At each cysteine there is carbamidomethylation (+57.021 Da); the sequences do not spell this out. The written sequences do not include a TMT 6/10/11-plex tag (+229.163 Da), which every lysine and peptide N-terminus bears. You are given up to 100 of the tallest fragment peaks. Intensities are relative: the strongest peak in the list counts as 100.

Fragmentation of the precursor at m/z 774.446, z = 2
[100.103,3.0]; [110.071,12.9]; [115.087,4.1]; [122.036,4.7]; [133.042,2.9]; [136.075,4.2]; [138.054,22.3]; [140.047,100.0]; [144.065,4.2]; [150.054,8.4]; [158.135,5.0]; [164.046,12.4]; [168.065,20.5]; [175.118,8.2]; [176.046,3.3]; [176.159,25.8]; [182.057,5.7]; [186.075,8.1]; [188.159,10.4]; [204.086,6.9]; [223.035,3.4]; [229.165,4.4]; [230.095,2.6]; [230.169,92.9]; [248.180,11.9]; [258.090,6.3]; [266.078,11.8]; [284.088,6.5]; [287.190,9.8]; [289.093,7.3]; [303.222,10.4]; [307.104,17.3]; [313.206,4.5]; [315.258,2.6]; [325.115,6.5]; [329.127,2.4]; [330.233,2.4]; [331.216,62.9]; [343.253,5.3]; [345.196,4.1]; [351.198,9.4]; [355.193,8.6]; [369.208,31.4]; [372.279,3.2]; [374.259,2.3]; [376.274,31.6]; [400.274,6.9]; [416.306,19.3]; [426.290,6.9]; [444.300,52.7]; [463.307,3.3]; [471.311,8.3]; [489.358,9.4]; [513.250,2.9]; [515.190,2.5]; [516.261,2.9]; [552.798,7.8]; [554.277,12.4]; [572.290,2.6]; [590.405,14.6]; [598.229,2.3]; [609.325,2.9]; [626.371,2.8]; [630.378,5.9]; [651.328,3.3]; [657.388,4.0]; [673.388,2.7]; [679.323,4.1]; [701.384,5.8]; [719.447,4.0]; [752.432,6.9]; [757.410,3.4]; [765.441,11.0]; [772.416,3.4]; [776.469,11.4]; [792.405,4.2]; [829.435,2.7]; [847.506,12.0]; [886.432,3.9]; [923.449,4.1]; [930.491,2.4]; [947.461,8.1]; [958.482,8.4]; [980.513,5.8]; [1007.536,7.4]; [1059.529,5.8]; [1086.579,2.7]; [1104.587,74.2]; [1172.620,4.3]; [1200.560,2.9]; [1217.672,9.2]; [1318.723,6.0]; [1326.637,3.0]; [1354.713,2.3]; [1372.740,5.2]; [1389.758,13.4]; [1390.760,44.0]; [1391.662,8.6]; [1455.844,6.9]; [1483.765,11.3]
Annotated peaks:
376.274: y1 +K
489.358: y2 +L
590.405: y3 +T
719.447: y4 +E
776.469: y5 +G
847.506: y6 +A
1007.536: y7 +C
1104.587: y8 +P
552.798: y8^2
1217.672: y9 +L
331.216: b1 +T
444.300: b2 +L
701.384: b4 +PC
772.416: b5 +A
829.435: b6 +G
958.482: b7 +E
1059.529: b8 +T
1172.620: b9 +L
1086.579: y8-H2O
426.290: b2-H2O
303.222: a1
416.306: a2
673.388: a4
930.491: a7
765.441: prec-H2O^2
289.093: CAG internal
329.127: PCA internal
515.190: PCAGE internal
133.042: C(cam) immonium
230.169: whole tag
What it could be:
#1 TLPCAGETLK | confident
Theoretical neutral mass: 1546.8795 Da
Intensity explained: 44%
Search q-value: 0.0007
Observed mass: 1546.877 Da

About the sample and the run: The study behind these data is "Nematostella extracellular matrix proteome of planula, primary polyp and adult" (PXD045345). Derived from Nematostella vectensis. Recorded for this sample: material: decellularized mesoglea (extracellular matrix). The sample was digested using trypsin. Mass spectrometer used: Q Exactive.